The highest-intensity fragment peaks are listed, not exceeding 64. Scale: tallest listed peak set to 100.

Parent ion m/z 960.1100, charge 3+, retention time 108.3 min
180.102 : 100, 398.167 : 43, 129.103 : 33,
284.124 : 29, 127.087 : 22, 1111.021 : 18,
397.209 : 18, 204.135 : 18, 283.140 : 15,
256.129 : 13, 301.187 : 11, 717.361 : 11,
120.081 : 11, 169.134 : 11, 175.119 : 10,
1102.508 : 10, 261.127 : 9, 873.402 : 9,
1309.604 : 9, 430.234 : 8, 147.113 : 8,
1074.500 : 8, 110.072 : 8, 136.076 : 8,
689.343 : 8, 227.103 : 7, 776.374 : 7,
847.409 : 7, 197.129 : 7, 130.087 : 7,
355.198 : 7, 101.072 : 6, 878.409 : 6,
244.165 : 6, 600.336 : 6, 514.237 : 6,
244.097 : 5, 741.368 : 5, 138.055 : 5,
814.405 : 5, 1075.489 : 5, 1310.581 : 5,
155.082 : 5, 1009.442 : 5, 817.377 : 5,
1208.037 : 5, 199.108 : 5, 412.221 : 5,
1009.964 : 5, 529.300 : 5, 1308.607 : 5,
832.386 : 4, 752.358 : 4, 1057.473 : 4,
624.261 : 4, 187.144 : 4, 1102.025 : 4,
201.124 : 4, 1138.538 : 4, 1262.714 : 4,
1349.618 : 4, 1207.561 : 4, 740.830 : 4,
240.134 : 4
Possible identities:
1) LM[Oxidation]PGQDPEKTIGDMFQNQDRNQDGK 90%
Modifications: oxidation on M2
Molecular formula: C118H188N36O44S2
Error: +2.1 ppm
Intensity explained: 41%
Species: Homo sapiens
Observed mass: 2877.308 Da
Ion assignments:
101.072 immonium Q
120.081 immonium F
129.103 y1-H2O
130.087 y1-NH3
147.113 y1
197.129 b2-CH4SO
204.135 y2
261.127 b2
283.140 int. PGQ
355.198 int. PEK
398.167 int. PGQD
514.237 int. NQDR
624.261 int. PGQDPE
717.361 y6
740.830 y12²⁺
832.386 y7
873.402 y23³⁺
1057.473 y9-NH3
1074.500 y9
1102.025 y19-H2O²⁺
1102.508 y19-NH3²⁺
1111.021 y19²⁺
1207.561 b21-H2O²⁺
1208.037 b21-NH3²⁺
1309.604 y23²⁺
1349.618 y11

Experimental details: The sample originates from Homo sapiens. Experimental condition: material: primary fibroblasts; treatment: untreated control; extract: cytoplasmic fraction; method: LC-MS/MS data-dependent, Q Exactive, label-free. Proteins were subjected to digestion with trypsin. Fragmentation was done with HCD.